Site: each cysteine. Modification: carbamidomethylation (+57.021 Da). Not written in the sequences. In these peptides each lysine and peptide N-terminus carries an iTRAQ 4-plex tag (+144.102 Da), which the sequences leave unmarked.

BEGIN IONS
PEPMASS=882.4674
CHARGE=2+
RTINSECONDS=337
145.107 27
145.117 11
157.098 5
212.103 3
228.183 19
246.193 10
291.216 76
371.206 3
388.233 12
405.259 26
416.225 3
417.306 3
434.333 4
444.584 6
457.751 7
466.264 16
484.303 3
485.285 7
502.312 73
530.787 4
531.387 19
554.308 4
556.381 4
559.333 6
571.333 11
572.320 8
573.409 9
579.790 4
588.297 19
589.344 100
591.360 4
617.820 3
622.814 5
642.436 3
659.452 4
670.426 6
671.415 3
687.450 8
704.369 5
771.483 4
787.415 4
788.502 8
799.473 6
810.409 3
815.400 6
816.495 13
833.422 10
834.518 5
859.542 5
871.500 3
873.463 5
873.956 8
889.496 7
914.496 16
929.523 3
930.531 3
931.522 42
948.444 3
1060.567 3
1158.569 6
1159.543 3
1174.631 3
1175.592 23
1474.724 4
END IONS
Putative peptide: KRNEDEDSPNK - 0.99
Modifications: only the fixed ones | Mass error: +1.6 ppm | Matched intensity: 76% | Bonds covered: 10 of 10 | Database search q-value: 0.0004 | Source protein: Large ribosomal subunit protein eL31 (RPL31, P62899) | Location: 91-101 | Organism: Homo sapiens | Precursor neutral mass: 1762.920 Da
Peaks accounted for: PN internal 212.103, y1 291.216, y2-NH3 388.233, y2 405.259, b1 417.306, b5-NH3(2+) 457.751, b5(2+) 466.264, y3-H2O 484.303, y3-NH3 485.285, y3 502.312, b6(2+) 530.787, b2-NH3 556.381, y4-H2O 571.333, y4-NH3 572.320, b2 573.409, b7-NH3(2+) 579.790, b7(2+) 588.297, y4 589.344, b8-H2O(2+) 622.814, a3 659.452, b3-NH3 670.426, b3 687.450, y5 704.369, a4 788.502, b4-NH3 799.473, y6-H2O 815.400, b4 816.495, y6 833.422, parent-H2O(2+) 873.463, parent-NH3(2+) 873.956, b5-NH3 914.496, b5 931.522, y7 948.444, b6 1060.567, b7-NH3 1158.569, b7 1175.592

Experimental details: The material is from Homo sapiens. Quantitative proteomics comparing a metastatic clone of the colorectal cancer cell line HCT116 with its non-metastatic parent clone. Samples were iTRAQ 4-plex labelled (metastatic: 116/117. The sample: strain: HCT116; material: cells; health: colorectal cancer; itraq mix: metastatic clone (116, 117) vs non-metastatic parent clone (114, 115). For digestion, trypsin was used. Instrument used: LTQ Orbitrap Velos.